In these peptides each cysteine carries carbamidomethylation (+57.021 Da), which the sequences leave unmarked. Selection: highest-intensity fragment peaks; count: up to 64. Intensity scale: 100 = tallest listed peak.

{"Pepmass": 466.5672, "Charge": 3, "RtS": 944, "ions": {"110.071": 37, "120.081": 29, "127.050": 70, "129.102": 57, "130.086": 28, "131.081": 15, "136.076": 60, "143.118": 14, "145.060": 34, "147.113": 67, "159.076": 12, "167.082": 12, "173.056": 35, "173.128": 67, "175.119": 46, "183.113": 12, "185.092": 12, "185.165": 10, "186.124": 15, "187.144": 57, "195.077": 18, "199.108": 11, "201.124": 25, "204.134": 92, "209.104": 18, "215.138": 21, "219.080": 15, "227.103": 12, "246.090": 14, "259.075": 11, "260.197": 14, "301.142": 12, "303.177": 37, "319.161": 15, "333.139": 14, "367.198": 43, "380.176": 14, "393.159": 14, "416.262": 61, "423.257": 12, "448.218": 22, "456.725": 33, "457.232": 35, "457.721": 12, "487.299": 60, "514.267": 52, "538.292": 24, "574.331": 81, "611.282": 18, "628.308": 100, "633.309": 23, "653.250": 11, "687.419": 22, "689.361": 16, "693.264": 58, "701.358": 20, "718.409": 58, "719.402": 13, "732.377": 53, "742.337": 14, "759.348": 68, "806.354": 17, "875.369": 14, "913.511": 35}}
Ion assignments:
- y1 +R, 175.119
- y2 +Q, 303.177
- y3 +L, 416.262
- y4 +A, 487.299
- y5 +S, 574.331
- y6 +L, 687.419
- y8 +PE, 913.511
- b2-H2O, 259.075
- b6-H2O, 693.264
- b7-H2O, 806.354
- immonium H, 110.071
Rank 1: EM(ox)AHPELSALQR (almost certain)
PTMs: oxidation on M2 | Molecular formula: C58H96N18O20S | Calculated mass: 1396.6769 Da | Share of listed intensity explained: 23% | Backbone bonds with an ion: 7 of 11 | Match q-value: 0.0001 | Observed mass: 1396.680 Da | Order not fixed by the main ion series: E1-H4, P5-E6
Likely co-fragmented peptide: GDMNFYGK [z=2] - y1 147.113, b2 173.056, y2 204.134, y3 367.198, y4 514.267, y5 628.308, y6 759.348

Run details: Species sampled: Scophthalmus maximus. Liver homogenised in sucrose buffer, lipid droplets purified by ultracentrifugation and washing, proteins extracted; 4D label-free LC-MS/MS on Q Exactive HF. Recorded for this sample: material: liver lipid droplets; time: 48 hours post-injection; treatment: PBS injection (control). The sample was digested using trypsin. Instrument: Q Exactive HF; fragmentation: HCD.